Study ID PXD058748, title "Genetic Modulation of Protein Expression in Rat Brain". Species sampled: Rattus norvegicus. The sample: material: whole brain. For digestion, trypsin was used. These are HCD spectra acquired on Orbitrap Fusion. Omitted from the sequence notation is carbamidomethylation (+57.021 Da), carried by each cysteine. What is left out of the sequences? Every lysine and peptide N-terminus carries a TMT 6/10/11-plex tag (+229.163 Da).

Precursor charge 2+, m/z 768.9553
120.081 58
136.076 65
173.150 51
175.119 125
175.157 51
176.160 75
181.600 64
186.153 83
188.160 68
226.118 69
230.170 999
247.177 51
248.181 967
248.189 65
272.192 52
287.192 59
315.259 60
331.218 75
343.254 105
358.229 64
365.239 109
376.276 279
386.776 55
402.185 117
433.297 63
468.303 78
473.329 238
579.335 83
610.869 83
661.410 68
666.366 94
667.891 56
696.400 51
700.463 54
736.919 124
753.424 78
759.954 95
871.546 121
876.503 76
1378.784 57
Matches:
- TFTSPLTSPK	99%
Elemental formula: C65[13C]8H119N13[15N]2O20 | Calculated mass: 1535.8965 Da | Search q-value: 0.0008
Peaks accounted for:
ion	m/z
y1+	376.276
y2+	473.329
y4+	661.410
y6+	871.546
b1+	331.218
b3+	579.335
b4+	666.366
b6+	876.503
precursor-H2O++	759.954
immonium F	120.081
whole tag	230.170